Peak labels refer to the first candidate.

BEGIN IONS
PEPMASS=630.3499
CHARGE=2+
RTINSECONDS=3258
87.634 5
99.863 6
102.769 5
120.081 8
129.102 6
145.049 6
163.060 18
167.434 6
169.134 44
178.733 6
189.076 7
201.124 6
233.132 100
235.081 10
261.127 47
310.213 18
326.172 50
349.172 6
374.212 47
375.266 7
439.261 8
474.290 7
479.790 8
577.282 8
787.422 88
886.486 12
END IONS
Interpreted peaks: y3 349.17, y5 577.28, y7 787.42, y8 886.49, b2 261.13, b3 374.21, y1-18 129.10, b3-64 310.21, a2 233.13, int IS 201.12, int PID 326.17
What it could be: {"M(ox)ILVPIDISDK": "99%"}
PTMs: oxidation on M1; Chemical formula: C56H98N12O18S; Share of listed intensity explained: 72%; Bond coverage: 5 of 10; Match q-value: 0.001; Residues the ladder does not order: M1-I2, P5-I6, D7-I8, S9-K11

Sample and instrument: Protease: trypsin.